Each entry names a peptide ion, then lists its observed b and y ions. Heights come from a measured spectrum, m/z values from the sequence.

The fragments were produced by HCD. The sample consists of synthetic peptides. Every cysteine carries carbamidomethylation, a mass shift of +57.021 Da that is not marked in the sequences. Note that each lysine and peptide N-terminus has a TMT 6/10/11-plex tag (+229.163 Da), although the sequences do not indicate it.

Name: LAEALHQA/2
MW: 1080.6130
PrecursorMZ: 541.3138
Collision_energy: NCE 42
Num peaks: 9
218.114 5 y2
343.254 14 b1
355.172 7 y3
414.291 13 b2
432.761 3 b6^2
543.334 58 b3
614.371 100 b4
727.455 41 b5
864.514 1 b6

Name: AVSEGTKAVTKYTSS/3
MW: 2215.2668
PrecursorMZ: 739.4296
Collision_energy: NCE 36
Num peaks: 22
193.082 5 y2
301.207 100 b1
400.276 71 b2
487.308 24 b3
566.342 71 b7^2
601.861 85 b8^2
616.350 44 b4
651.395 76 b9^2
673.372 10 b5
701.919 32 b10^2
721.935 24 y9^2
772.458 12 y10^2
774.419 15 b6
800.969 56 y11^2
814.451 24 y5
865.490 15 y12^2
909.006 49 y13^2
915.498 44 y6
958.541 49 y14^2
1014.567 20 y7
1085.604 22 y8
1202.714 5 b8

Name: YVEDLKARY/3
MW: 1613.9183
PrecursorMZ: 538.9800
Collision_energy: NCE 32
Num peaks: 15
182.081 3 y1
338.182 1 y2
393.234 8 b1
409.219 2 y3
440.284 100 y5^2
492.302 9 b2
497.798 14 y6^2
562.319 2 y7^2
603.860 34 b6^2
611.853 16 y8^2
621.345 14 b3
639.379 22 b7^2
736.371 90 b4
849.456 2 b5
1123.631 2 y7

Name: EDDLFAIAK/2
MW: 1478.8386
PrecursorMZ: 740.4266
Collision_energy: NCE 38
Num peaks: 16
359.213 19 b1
376.276 38 y1
447.313 60 y2
474.240 34 b2
560.397 27 y3
589.267 100 b3
631.434 31 y4
702.351 37 b4
778.502 23 y5
849.419 46 b5
891.586 30 y6
920.456 57 b6
1006.613 12 y7
1033.540 31 b7
1104.578 12 b8
1121.640 7 y8

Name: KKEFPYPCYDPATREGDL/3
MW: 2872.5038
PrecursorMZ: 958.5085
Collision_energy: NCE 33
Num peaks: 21
472.847 3 b2^2
537.368 27 b3^2
587.428 4 b1
589.294 1 y5
610.902 28 b4^2
659.429 9 b5^2
697.306 4 y12^2
740.960 44 b6^2
858.432 100 y8
869.502 5 b8^2
951.034 3 b9^2
973.458 3 y9
1008.547 68 b10^2
1073.729 3 b3
1136.522 2 y10
1144.049 1 y17^2
1220.797 4 b4
1296.552 2 y11
1393.605 9 y12
1480.913 2 b6
1653.721 2 y14

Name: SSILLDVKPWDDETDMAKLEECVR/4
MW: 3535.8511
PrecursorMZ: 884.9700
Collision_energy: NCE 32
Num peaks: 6
175.119 25 y1
657.924 75 b8^2
682.865 50 y9^2
858.513 100 b6
893.789 50 y18^3
1112.017 25 y16^2